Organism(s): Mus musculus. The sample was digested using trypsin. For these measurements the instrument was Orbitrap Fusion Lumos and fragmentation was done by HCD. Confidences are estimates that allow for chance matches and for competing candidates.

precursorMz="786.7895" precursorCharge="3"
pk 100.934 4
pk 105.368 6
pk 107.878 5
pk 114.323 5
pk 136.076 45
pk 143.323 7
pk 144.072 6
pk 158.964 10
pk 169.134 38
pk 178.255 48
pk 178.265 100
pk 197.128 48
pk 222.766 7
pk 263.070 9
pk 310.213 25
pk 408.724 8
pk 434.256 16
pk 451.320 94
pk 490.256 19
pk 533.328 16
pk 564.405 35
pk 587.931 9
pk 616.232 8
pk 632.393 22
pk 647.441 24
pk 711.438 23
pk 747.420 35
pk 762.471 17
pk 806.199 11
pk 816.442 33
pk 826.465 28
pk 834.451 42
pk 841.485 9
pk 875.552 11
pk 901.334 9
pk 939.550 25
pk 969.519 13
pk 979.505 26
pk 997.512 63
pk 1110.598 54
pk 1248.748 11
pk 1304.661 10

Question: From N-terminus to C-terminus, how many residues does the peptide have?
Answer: Length: 15 residues.

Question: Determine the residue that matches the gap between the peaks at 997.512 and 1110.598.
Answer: Difference 113.086, in line with leucine or isoleucine (L/I) (residue mass 113.084).

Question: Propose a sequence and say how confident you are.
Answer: (tmtpro)-EVVDSYLPVILDM(ox)IK(tmtpro)
Probability: 99%
Alternative assignments: none close

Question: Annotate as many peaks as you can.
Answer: y1 = 451.320 | y2 = 564.405 | y3 = 711.438 | y4 = 826.465 | y5 = 939.550 | y8 = 1248.748 | b1 = 434.256 | b2 = 533.328 | b3 = 632.393 | b4 = 747.420 | b5 = 834.451 | b6 = 997.512 | b7 = 1110.598 | y3-CH4SO = 647.441 | y4-CH4SO = 762.471 | y5-CH4SO = 875.552 | b5-H2O = 816.442 | b6-H2O = 979.505 | a6 = 969.519 | PV-CO internal = 169.134 | PV internal = 197.128 | DM(ox) internal = 263.070 | LPV internal = 310.213 | imm. Y = 136.076

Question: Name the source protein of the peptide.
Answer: Prosaposin (Psap, Q61207), residues 108 to 122.

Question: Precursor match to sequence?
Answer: Theoretical m/z = 786.7877, thus error = +2.3 ppm.

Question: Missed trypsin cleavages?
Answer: No, none.